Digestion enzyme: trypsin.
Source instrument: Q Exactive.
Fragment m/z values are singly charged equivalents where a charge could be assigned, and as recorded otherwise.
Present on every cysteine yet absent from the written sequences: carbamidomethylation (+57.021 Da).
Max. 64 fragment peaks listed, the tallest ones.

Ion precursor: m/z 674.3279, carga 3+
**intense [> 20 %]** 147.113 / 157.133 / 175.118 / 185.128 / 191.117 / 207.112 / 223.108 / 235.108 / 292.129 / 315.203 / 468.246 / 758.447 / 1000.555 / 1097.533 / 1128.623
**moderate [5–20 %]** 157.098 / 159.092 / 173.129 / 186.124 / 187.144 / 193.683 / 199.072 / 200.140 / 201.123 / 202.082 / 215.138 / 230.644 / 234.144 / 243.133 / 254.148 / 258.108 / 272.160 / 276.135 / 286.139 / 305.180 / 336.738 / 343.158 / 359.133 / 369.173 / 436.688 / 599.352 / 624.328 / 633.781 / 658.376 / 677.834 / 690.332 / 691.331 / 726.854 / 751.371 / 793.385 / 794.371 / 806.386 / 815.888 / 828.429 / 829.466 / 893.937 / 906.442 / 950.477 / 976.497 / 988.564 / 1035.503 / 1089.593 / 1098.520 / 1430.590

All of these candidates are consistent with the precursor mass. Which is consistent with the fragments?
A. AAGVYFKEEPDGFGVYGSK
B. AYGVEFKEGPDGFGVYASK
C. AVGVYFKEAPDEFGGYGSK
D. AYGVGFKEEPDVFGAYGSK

The answer is B. b and y ions matched in the spectrum: 2 for A, 13 for B, 2 for C and 7 for D.

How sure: confident
Peak annotations:
147.113 → y1
207.112 → a2
234.144 → y2
235.108 → b2
286.139 → int. GVE
292.129 → b3
305.180 → y3
468.246 → y4
624.328 → y6
677.834 → y13++
751.371 → y14++
815.888 → y15++
828.429 → y8
893.937 → y17++
906.442 → b8-H2O
1097.533 → y11